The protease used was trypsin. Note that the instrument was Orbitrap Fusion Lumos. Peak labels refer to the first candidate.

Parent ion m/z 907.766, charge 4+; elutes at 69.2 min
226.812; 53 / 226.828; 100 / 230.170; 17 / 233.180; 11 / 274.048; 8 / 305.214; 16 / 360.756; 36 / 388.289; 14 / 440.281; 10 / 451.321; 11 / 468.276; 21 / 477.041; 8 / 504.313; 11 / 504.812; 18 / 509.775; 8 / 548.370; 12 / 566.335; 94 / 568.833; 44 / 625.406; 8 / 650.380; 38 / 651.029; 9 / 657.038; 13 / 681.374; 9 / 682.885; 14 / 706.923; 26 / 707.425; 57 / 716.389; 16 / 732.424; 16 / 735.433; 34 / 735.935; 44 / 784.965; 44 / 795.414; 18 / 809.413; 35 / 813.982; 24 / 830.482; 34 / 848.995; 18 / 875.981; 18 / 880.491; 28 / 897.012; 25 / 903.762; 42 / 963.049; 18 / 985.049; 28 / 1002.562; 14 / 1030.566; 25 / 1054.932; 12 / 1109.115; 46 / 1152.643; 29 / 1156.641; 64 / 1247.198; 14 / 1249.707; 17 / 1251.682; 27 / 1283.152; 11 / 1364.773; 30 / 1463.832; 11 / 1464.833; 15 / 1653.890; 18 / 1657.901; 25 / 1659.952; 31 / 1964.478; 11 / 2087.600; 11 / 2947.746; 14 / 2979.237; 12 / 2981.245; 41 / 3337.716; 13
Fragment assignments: 305.214 [whole tag] | 360.756 [y(3)^2] | 440.281 [a(1)] | 468.276 [b(1)] | 504.313 [y(6)^2] | 566.335 [b(5)^2] | 568.833 [y(7)^2] | 650.380 [b(7)^2] | 682.885 [y(9)^2] | 706.923 [b(8)^2] | 732.424 [y(10)^2] | 735.433 [b(9)^2] | 735.935 [b(9)^2 M+1] | 784.965 [b(10)^2] | 830.482 [y(12)^2] | 848.995 [b(12)^2] | 985.049 [b(15)^2] | 1030.566 [y(17)^2] | 1156.641 [y(20)-NH3^2] | 1251.682 [y(8)] | 1364.773 [y(9)] | 1463.832 [y(10)] | 1464.833 [y(10) M+1] | 1659.952 [y(12)]
Top hit: (tmtpro)-YSSGK(tmtpro)PAIGVGAGNTPVVIDETADIK(tmtpro)R [0.99]
Chemical formula: C142[13C]21H270N36[15N]6O49
Intensity explained: 46%
Backbone bonds with an ion: 14 of 26
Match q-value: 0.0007
Cleavage: one end was not made by the enzyme